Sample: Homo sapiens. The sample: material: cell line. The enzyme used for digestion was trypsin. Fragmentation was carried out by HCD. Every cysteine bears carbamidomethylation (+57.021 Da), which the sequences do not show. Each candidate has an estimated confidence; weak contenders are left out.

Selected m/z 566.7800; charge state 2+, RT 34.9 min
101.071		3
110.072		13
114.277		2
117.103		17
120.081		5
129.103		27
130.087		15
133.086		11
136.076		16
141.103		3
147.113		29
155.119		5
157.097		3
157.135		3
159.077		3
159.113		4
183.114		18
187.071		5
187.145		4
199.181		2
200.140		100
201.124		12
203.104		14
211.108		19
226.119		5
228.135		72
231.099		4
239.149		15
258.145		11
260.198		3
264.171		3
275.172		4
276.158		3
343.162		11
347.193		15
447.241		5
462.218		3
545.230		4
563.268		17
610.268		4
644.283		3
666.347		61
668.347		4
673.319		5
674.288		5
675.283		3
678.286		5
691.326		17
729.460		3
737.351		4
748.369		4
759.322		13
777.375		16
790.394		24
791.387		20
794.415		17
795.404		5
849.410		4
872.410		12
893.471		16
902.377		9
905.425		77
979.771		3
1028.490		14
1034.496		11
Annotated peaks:
ion	m/z
y1	147.11
y2	276.16
y3	347.19
y4	462.22
y5	563.27
y6	691.33
y7	790.39
y8	905.43
b2	228.14
b3	343.16
y1-H2O	129.10
y1-NH3	130.09
y2-H2O	258.15
y6-H2O	673.32
b2-NH3	211.11
a2	200.14
internal-DA-CO	159.08
internal-DA	187.07
immonium Q	101.07
Peptide call: NLDVQTDAEK
Confidence: confident, 99%
PTMs: none | Chemical formula: C46H77N13O20 | Theoretical neutral mass: 1131.5408 Da | Matched intensity: 53% | Protein match: Neuron navigator 2 (NAV2, Q8IVL1) | Residues: 988-997 | Precursor neutral mass: 1131.545 Da